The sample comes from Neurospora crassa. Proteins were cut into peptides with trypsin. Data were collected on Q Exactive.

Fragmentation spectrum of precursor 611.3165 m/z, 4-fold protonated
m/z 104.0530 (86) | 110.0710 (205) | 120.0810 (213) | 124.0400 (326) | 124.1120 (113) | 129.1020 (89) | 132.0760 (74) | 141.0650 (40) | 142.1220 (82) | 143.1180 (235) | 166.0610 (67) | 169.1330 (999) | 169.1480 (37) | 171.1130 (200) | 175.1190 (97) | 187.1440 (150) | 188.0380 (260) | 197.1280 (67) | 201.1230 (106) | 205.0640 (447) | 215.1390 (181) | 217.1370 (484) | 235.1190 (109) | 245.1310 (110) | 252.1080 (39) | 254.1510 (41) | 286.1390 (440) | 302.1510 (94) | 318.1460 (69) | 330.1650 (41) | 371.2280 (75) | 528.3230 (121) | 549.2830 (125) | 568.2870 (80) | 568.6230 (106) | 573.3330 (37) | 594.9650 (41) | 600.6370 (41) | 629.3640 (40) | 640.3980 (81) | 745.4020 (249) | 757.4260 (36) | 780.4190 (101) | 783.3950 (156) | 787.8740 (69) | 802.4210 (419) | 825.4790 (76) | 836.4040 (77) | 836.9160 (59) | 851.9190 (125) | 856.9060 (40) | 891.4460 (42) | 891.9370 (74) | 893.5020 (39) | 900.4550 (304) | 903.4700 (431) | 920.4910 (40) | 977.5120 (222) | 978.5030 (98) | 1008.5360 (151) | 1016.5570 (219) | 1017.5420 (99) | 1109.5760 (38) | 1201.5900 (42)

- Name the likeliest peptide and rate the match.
  LMGLDLPHGGHLSHGYQTPQRK (secure, 99%)

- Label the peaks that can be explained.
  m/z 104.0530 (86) [imm. M] | 110.0710 (205) [imm. H] | 120.0810 (213) [unassigned] | 124.0400 (326) [unassigned] | 124.1120 (113) [unassigned] | 129.1020 (89) [y1-18] | 132.0760 (74) [unassigned] | 141.0650 (40) [unassigned] | 142.1220 (82) [unassigned] | 143.1180 (235) [unassigned] | 166.0610 (67) [unassigned] | 169.1330 (999) [unassigned] | 169.1480 (37) [unassigned] | 171.1130 (200) [unassigned] | 175.1190 (97) [unassigned] | 187.1440 (150) [unassigned] | 188.0380 (260) [unassigned] | 197.1280 (67) [unassigned] | 201.1230 (106) [unassigned] | 205.0640 (447) [unassigned] | 215.1390 (181) [unassigned] | 217.1370 (484) [a2] | 235.1190 (109) [unassigned] | 245.1310 (110) [b2] | 252.1080 (39) [HGG internal] | 254.1510 (41) [unassigned] | 286.1390 (440) [GLD internal] | 302.1510 (94) [b3] | 318.1460 (69) [unassigned] | 330.1650 (41) [unassigned] | 371.2280 (75) [unassigned] | 528.3230 (121) [y4] | 549.2830 (125) [y9-17^2] | 568.2870 (80) [y15^3] | 568.6230 (106) [y15^3 M+1] | 573.3330 (37) [unassigned] | 594.9650 (41) [unassigned] | 600.6370 (41) [y16^3] | 629.3640 (40) [y5] | 640.3980 (81) [unassigned] | 745.4020 (249) [unassigned] | 757.4260 (36) [y6] | 780.4190 (101) [unassigned] | 783.3950 (156) [y14^2] | 787.8740 (69) [unassigned] | 802.4210 (419) [unassigned] | 825.4790 (76) [unassigned] | 836.4040 (77) [unassigned] | 836.9160 (59) [unassigned] | 851.9190 (125) [y15^2] | 856.9060 (40) [unassigned] | 891.4460 (42) [y16-18^2] | 891.9370 (74) [y16-17^2] | 893.5020 (39) [unassigned] | 900.4550 (304) [y16^2] | 903.4700 (431) [y7-17] | 920.4910 (40) [y7] | 977.5120 (222) [y8] | 978.5030 (98) [unassigned] | 1008.5360 (151) [unassigned] | 1016.5570 (219) [unassigned] | 1017.5420 (99) [unassigned] | 1109.5760 (38) [unassigned] | 1201.5900 (42) [y10]

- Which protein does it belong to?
  Serine hydroxymethyltransferase, cytosolic (for, P34898), residues 130 to 151.